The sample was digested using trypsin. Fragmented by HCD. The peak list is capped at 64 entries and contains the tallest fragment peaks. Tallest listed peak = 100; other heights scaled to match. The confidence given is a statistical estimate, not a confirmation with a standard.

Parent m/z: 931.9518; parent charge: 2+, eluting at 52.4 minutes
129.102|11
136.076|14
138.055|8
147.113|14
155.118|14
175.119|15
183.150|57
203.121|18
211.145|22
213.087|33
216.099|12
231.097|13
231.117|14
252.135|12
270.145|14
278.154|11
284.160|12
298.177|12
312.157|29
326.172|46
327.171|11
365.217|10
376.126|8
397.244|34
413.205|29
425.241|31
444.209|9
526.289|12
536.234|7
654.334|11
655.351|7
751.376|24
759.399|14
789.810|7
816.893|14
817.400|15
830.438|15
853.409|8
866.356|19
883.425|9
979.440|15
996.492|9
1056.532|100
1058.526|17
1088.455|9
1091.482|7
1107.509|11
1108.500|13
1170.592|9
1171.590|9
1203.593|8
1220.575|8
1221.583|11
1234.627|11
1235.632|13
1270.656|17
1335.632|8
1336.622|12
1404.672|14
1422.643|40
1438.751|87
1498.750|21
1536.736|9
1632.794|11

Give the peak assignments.
147.113 -> y1 +K, 278.154 -> y2 +M, 536.234 -> y4 +EE, 866.356 -> y7 +NDT, 979.440 -> y8 +I, 1107.509 -> y9 +Q, 1220.575 -> y10 +L, 1422.643 -> y12 +SD, 1632.794 -> y14 +PI, 816.893 -> y14 2+, 231.117 -> b2 +VM, 129.102 -> y1-H2O, 203.121 -> a2, 817.400 -> y14 2+ iso1, 1221.583 -> y10 iso1

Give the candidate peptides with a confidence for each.
- VMPISDLQINDTEEMK	very high